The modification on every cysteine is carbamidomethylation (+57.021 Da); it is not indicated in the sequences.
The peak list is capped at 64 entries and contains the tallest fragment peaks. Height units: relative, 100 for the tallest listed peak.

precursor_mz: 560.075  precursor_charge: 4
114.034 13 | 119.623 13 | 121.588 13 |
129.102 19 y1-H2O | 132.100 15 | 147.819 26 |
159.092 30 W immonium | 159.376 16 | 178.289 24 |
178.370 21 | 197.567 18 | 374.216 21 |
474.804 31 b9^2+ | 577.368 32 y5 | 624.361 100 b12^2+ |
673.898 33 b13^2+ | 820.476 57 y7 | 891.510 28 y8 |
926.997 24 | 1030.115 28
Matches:
1. GSKKHLLLAPSDVAGWGIFIK 90%
Chemical formula: C106H169N27O26; Calculated monoisotopic mass: 2236.2732 Da; Intensity explained: 59%; Bonds covered: 5 of 20; Neutral mass: 2236.271 Da; Residues whose order the peaks leave open: G1-A9, P10-D12, G15-W16, G17-K21

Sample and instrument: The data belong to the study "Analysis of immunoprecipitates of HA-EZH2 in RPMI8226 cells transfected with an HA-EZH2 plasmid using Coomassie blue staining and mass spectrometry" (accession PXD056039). The sample analysed here came from Homo sapiens. Recorded for this sample: strain: RPMI8226; material: myeloma cell line immunoprecipitate; genotype: transfected with HA-EZH2 plasmid; treatment: anti-HA immunoprecipitation (bait HA-EZH2); extract: anti-HA immunoprecipitate, SDS-PAGE gel band, trypsin digest. The proteins underwent trypsin digestion. Mass spectrometer: LTQ Orbitrap. Fragmentation method: HCD.